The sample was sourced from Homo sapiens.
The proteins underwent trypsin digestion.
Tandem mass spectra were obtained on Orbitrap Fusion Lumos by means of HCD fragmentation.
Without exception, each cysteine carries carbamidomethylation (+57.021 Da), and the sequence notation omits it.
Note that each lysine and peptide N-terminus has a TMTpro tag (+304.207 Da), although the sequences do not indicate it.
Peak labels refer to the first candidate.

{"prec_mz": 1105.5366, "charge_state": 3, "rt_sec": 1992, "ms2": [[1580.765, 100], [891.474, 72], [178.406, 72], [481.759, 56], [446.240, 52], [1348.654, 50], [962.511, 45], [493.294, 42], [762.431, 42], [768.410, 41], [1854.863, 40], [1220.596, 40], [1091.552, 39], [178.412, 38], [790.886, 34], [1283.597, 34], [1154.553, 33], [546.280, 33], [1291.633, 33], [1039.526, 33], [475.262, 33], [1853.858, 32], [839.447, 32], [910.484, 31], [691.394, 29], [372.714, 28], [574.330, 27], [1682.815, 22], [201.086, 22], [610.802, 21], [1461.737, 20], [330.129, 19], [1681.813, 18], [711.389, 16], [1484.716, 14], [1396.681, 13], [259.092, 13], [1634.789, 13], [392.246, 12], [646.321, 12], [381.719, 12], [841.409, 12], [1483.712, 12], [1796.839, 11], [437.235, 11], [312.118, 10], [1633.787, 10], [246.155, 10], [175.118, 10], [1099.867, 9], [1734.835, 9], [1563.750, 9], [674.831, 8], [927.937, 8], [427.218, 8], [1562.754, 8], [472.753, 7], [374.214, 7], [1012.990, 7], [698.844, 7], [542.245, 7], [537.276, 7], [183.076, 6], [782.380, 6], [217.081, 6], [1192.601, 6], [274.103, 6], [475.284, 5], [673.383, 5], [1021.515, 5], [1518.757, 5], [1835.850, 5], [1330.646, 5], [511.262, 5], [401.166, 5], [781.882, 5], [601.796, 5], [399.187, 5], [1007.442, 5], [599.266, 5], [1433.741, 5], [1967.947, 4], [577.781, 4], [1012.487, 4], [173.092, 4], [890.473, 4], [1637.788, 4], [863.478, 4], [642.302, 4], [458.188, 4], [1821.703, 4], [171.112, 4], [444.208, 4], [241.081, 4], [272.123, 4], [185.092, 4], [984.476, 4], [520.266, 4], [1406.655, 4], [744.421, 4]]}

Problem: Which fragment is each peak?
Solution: {"y1": 175.118, "y2": 246.155, "y3": 374.214, "y4": 475.262, "y5": 574.330, "y6": 711.389, "y7": 768.410, "y8": 839.447, "y9": 910.484, "y10": 1039.526, "y10 2+": 520.266, "y11": 1154.553, "y11 2+": 577.781, "y12": 1283.597, "y12 2+": 642.302, "y13": 1396.681, "y13 2+": 698.844, "y14": 1483.712, "y15": 1580.765, "y15 2+": 790.886, "y16": 1681.813, "y16 2+": 841.409, "y17": 1796.839, "y18": 1853.858, "y20 2+": 1012.487, "b1": 392.246, "b2": 493.294, "b4": 691.394, "b5": 762.431, "b6": 891.474, "b7": 962.511, "b8": 1091.552, "b9": 1220.596, "b10": 1291.633, "b11": 1348.654, "b12": 1461.737, "b13": 1518.757, "b14": 1633.787, "b15": 1734.835, "y10-H2O": 1021.515, "y10-H2O 2+": 511.262, "y15-H2O": 1562.754, "y15-NH3": 1563.750, "y15-H2O 2+": 781.882, "y15-NH3 2+": 782.380, "y18-H2O": 1835.850, "b2-H2O": 475.284, "b4-H2O": 673.383, "b5-H2O": 744.421, "b11-H2O": 1330.646, "a6": 863.478, "a9": 1192.601, "a12": 1433.741, "precursor-NH3 3+": 1099.867, "int GI": 171.112, "int TA": 173.092, "int AE-H2O": 183.076, "int PS": 185.092, "int AE": 201.086, "int DT": 217.081, "int EE-H2O": 241.081, "int EE": 259.092, "int AEA": 272.123, "int GDT": 274.103, "int EAE-H2O": 312.118, "int EAE": 330.129, "int PTAE": 399.187, "int AEAE": 401.166, "int PSLE": 427.218, "int PSLED": 542.245, "int PTAEAE": 599.266, "y20 2+ isotope": 1012.990, "y14 isotope": 1484.716, "b14 isotope": 1634.789, "y16 isotope": 1682.815, "y18 isotope": 1854.863}

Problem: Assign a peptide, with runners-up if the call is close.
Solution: STPTAEAEEAGIGDTPSLEDEAAGHVTQAR [99%]

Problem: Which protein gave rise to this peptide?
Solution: Isoform Tau-B of Microtubule-associated protein tau (MAPT, P10636-4), residues 68 to 97.

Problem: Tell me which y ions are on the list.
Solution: y1, y2, y3, y4, y5, y6, y7, y8, y9, y10, y11, y12, y13, y14, y15, y16, y17, y18 and y20.

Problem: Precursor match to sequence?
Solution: Compared with the calculated m/z (1105.5363), the error amounts to +0.3 ppm.

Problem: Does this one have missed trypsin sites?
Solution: None were missed.